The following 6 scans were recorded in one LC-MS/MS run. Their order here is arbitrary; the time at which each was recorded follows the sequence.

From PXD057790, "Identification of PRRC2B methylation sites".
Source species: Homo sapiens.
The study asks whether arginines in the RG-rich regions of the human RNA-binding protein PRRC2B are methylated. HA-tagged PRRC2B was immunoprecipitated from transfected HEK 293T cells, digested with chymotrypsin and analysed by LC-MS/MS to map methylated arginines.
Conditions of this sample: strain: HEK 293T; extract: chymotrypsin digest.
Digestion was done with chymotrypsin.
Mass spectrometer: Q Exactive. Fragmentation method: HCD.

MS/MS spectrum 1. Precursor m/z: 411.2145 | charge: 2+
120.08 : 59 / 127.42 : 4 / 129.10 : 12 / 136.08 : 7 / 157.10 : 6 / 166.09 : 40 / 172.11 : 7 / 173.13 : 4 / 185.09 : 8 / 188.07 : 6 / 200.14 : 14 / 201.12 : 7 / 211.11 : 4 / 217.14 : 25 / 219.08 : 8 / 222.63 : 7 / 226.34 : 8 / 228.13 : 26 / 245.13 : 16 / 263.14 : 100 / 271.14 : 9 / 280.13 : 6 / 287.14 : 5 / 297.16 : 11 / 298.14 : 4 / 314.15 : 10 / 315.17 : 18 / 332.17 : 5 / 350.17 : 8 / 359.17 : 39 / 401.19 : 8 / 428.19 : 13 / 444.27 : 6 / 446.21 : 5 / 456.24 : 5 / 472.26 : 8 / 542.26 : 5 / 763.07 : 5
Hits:
#1 MLNISPF [98%]
Annotated peaks: 263.14 [y2], 120.08 [Imm-F], 166.09 [y1], 359.17 [b3], 228.13 [LN internal], 217.14 [a2], 315.17 [NIS internal], 245.13 [b2], 200.14 [LN-CO internal], 297.16 [NIS-H2O internal], 472.26 [b4], 350.17 [y3], 185.09 [SP internal], 201.12 [IS internal], 157.10 [SP-CO internal], 444.27 [a4], 542.26 [b5-NH3], 173.13 [IS-CO internal]
Retention time: 55.6 min

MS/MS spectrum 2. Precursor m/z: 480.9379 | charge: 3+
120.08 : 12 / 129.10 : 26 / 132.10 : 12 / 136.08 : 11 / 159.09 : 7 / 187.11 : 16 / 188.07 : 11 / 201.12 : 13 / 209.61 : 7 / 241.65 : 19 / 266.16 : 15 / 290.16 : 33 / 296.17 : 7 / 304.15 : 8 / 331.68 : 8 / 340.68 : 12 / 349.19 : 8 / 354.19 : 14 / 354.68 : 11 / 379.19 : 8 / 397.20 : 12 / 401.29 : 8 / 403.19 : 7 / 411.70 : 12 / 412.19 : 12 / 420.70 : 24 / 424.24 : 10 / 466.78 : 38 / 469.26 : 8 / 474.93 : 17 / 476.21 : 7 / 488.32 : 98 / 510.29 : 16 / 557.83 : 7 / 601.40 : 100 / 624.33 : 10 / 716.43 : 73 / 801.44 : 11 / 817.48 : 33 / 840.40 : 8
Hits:
#1 HKMINTDLSRIL [99%]
Annotated peaks: 601.40 [y5], 488.32 [y4], 716.43 [y6], 817.48 [y7], 420.70 [b7^2+], 474.93 [prec-H2O^3+], 510.29 [b4], 266.16 [b2], 354.19 [b6-H2O^2+], 201.12 [LS internal], 411.70 [b7-H2O^2+], 397.20 [b3], 412.19 [b7-NH3^2+], 132.10 [y1], 354.68 [b6-NH3^2+], 624.33 [b5], 401.29 [y3], 840.40 [b7], 379.19 [b3-H2O], 304.15 [b5-NH3^2+]
Retention time: 41.2 min

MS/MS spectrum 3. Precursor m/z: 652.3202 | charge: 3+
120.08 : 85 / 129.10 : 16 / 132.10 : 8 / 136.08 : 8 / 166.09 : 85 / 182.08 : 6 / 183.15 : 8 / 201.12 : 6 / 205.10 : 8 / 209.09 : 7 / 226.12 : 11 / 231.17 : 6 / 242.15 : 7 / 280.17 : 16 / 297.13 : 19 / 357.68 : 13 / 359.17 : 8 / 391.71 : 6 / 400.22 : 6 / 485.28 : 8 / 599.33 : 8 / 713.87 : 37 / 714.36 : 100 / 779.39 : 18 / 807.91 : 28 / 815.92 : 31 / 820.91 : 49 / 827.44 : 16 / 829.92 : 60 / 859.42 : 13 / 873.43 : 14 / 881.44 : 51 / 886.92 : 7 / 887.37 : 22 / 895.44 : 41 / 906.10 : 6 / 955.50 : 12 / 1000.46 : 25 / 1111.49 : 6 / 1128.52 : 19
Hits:
#1 SRQINDIQLSRDMTMF [99%]
Annotated peaks: 714.36 [b6], 120.08 [Imm-F], 166.09 [y1], 829.92 [b14^2+], 820.91 [b14-H2O^2+], 895.44 [b15^2+], 713.87 [b12^2+], 1000.46 [y8], 887.37 [y7], 1128.52 [y9], 297.13 [y2], 779.39 [b13^2+], 827.44 [b7], 357.68 [b6^2+], 955.50 [b8], 485.28 [b4], 599.33 [b5], 886.92 [b15-NH3^2+], 242.15 [QI internal], 1111.49 [y9-NH3], 201.12 [LS internal]
Retention time: 48.3 min

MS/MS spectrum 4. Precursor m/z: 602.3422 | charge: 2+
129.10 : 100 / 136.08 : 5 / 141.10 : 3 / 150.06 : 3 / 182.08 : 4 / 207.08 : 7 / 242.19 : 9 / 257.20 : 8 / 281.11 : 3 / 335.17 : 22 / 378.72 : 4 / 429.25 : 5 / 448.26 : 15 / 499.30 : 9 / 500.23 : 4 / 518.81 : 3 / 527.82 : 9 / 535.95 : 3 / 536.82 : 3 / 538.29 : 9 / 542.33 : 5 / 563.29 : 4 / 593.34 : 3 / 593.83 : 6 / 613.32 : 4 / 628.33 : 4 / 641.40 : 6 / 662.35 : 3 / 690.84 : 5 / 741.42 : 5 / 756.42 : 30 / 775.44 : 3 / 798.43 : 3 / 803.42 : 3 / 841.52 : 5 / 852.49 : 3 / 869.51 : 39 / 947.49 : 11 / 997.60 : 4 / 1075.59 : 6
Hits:
#1 KKGDIVDIKGM [99%]
Annotated peaks: 869.51 [b8], 756.42 [b7], 335.17 [y3], 448.26 [y4], 947.49 [y9], 242.19 [IK internal], 527.82 [b10^2+], 538.29 [y10^2+], 499.30 [b9^2+], 257.20 [b2], 207.08 [y2], 641.40 [b6], 593.83 [prec-NH3^2+], 1075.59 [y10], 429.25 [b4], 542.33 [b5], 841.52 [a8], 563.29 [y5], 997.60 [b9], 378.72 [b7^2+], 662.35 [y6], 518.81 [b10-H2O^2+], 150.06 [y1], 775.44 [y7], 593.34 [prec-H2O^2+]
Retention time: 31.6 min

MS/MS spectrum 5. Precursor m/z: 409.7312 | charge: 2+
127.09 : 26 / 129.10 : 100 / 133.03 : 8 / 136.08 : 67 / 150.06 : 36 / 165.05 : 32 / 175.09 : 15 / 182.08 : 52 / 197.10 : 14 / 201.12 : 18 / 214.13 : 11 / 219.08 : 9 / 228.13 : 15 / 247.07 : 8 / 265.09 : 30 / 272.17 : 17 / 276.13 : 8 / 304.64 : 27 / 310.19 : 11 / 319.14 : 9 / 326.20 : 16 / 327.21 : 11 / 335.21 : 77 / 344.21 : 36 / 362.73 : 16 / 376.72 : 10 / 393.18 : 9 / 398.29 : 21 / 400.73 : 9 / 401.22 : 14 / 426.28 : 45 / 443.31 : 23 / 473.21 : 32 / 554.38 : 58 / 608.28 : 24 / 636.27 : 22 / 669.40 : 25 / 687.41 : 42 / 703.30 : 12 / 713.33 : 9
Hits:
#1 GRLVKDM [90%]
#2 ARVVKDM [10%]
The evidence is split between these peptides.
Annotated peaks, taking the likeliest candidate: 335.21 [b6^2+], 554.38 [b5], 426.28 [b4], 150.06 [y1], 265.09 [y2], 669.40 [b6], 398.29 [a4], 326.20 [b6-H2O^2+], 197.10 [b2-NH3], 401.22 [prec-NH3^2+], 310.19 [b3-NH3], 214.13 [b2], 327.21 [b3], 393.18 [y3], 400.73 [prec-H2O^2+], 247.07 [y2-H2O]
Retention time: 22.7 min

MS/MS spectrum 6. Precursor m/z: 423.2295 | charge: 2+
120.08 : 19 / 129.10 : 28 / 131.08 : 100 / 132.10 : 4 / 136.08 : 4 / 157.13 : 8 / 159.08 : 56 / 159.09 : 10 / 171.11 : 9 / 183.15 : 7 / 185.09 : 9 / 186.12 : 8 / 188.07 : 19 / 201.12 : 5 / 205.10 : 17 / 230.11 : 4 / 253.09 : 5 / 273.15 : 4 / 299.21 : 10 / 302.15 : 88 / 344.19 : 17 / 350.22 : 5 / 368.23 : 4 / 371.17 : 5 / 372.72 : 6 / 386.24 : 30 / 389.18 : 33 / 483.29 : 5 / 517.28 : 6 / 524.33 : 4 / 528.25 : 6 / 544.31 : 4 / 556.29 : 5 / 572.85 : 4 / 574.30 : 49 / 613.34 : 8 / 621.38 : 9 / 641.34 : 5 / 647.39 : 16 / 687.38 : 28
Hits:
#1 SALGKSPW [99%]
Annotated peaks: 131.08 [a2], 302.15 [y2], 159.08 [b2], 574.30 [y5], 389.18 [y3], 386.24 [LGKS internal], 687.38 [y6], 205.10 [y1], 344.19 [y6^2+], 299.21 [LGK internal], 159.09 [Imm-W], 171.11 [LG internal], 185.09 [SP internal], 186.12 [GK internal], 517.28 [y4], 371.17 [y3-H2O], 556.29 [y5-H2O], 273.15 [GKS internal], 544.31 [b6]
Retention time: 35.2 min